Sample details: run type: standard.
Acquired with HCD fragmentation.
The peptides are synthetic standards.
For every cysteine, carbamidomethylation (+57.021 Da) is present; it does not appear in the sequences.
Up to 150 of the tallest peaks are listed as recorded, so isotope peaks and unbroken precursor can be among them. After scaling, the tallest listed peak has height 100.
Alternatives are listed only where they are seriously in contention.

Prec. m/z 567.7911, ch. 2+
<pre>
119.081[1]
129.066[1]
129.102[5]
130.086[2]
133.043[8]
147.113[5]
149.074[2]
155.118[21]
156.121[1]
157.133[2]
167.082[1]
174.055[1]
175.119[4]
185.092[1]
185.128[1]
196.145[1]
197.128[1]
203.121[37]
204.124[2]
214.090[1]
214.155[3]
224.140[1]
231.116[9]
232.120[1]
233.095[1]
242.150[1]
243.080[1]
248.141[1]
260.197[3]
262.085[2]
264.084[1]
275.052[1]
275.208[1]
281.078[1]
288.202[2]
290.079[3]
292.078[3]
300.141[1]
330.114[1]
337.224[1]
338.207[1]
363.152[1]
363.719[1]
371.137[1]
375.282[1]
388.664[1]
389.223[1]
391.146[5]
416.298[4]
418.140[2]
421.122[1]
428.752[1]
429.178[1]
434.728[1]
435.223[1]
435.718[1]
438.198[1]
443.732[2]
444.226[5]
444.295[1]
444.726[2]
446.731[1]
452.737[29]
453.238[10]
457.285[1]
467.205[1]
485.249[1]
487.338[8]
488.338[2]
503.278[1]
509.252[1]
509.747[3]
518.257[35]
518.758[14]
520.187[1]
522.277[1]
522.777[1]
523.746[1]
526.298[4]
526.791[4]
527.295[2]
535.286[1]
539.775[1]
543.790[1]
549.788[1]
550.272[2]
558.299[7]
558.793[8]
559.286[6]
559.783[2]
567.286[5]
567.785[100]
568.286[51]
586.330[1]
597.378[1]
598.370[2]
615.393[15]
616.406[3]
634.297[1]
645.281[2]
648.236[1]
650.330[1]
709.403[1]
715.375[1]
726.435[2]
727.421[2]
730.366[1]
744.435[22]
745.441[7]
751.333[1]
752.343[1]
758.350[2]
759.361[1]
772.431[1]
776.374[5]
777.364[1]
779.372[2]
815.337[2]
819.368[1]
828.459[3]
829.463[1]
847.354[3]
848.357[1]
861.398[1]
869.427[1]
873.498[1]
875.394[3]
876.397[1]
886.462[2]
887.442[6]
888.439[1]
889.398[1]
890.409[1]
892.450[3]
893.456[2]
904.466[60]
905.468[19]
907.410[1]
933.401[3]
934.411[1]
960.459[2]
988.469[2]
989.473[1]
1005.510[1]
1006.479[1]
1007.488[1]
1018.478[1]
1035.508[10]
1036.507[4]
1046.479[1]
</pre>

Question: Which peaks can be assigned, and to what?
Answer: y1+ +K at 147.113; y2+ +L at 260.197; y3+ +R at 416.298; y4+ +A at 487.338; y5+ +Q at 615.393; y6+ +E at 744.435; y7+ +C at 904.466; y7++ at 452.737; y8+ +M at 1035.508; y8++ at 518.257; b2+ +VM at 231.116; b3+ +C at 391.146; b4+ +E at 520.187; b7+ +QAR at 875.394; b7++ at 438.198; b8+ +L at 988.469; y1-H2O+ at 129.102; y1-NH3+ at 130.086; y5-NH3+ at 598.370; y6-H2O++ at 363.719; y7-H2O+ at 886.462; y7-NH3+ at 887.442; y7-H2O++ at 443.732; y7-NH3++ at 444.226; y8-NH3+ at 1018.478; y8-H2O++ at 509.252; y8-NH3++ at 509.747; a2+ at 203.121; a3+ at 363.152; int CE-CO at 262.085; int MC-CO at 264.084; int CE at 290.079; int MC at 292.078; int CEQ at 418.140; int MCE at 421.122; int EQAR at 485.249; imm. C(cam) at 133.043; a2+ isotope at 204.124; b2+ isotope at 232.120; y7-NH3++ isotope at 444.726; y7++ isotope at 453.238; y4+ isotope at 488.338; y8++ isotope at 518.758; y6+ isotope at 745.441; b7+ isotope at 876.397; y7-NH3+ isotope at 888.439; y7+ isotope at 905.468; b8+ isotope at 989.473; y8+ isotope at 1036.507

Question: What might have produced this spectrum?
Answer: VMCEQARLK
Reliability: very strong, 99%
Other possibilities: nothing close

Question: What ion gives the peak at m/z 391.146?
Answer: m/z 391.146, ion b3+, the first 3 residues (VMC), charge 1+.